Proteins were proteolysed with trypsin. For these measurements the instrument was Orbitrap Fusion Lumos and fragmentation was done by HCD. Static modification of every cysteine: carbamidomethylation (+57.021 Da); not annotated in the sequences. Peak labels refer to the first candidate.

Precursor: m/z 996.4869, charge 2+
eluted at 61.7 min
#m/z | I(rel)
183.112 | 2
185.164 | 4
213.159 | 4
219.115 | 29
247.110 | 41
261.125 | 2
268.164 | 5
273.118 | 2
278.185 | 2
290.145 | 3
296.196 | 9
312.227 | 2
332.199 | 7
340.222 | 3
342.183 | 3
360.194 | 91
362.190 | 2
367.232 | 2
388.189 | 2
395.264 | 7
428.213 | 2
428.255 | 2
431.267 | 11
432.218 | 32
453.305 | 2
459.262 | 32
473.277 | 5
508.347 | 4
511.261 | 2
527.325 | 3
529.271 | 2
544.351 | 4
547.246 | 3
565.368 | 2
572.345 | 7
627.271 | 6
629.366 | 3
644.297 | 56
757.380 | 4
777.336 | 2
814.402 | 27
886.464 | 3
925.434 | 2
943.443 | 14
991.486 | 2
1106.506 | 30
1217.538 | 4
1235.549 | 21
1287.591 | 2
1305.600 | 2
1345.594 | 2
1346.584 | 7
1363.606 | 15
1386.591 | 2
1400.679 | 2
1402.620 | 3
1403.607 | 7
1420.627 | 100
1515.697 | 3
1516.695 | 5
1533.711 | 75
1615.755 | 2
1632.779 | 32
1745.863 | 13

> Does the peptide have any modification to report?
Yes, list oxidation on M1.

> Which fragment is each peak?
[(290.145, "y2 +RD"), (432.218, "y4 +AA"), (547.246, "y5 +D"), (644.297, "y6 +P"), (757.380, "y7 +L"), (814.402, "y8 +G"), (943.443, "y9 +E"), (1106.506, "y10 +Y"), (1235.549, "y11 +E"), (1363.606, "y12 +Q"), (1420.627, "y13 +G"), (1533.711, "y14 +L"), (1632.779, "y15 +V"), (1745.863, "y16 +L"), (247.110, "b2 +M[Oxidation]V"), (360.194, "b3 +L"), (459.262, "b4 +V"), (572.345, "b5 +L"), (629.366, "b6 +G"), (886.464, "b8 +QE"), (273.118, "y2-NH3"), (627.271, "y6-NH3"), (925.434, "y9-H2O"), (1217.538, "y11-H2O"), (1345.594, "y12-H2O"), (1346.584, "y12-NH3"), (1402.620, "y13-H2O"), (1403.607, "y13-NH3"), (1515.697, "y14-H2O"), (1516.695, "y14-NH3"), (1615.755, "y15-NH3"), (183.112, "b2-CH4SO"), (296.196, "b3-CH4SO"), (342.183, "b3-H2O"), (395.264, "b4-CH4SO"), (508.347, "b5-CH4SO"), (565.368, "b6-CH4SO"), (219.115, "a2"), (332.199, "a3"), (431.267, "a4"), (544.351, "a5"), (185.164, "internal VL-CO"), (213.159, "internal VL"), (268.164, "internal GLP"), (312.227, "internal VLV"), (428.213, "internal LGQE"), (511.261, "internal PDAAR")]

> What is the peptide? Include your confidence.
* M[Oxidation]VLVLGQEYEGLPDAARD (confidence 0.99)

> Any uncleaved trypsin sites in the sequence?
1 altogether: after R17.

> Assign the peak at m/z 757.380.
For m/z 757.380, the assignment is y7: the last 7 residues (LPDAARD), charge 1+.

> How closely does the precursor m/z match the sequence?
Calculation gives m/z 996.4908, hence an error of -3.9 ppm.

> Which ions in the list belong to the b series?
b2, b3, b4, b5, b6 and b8.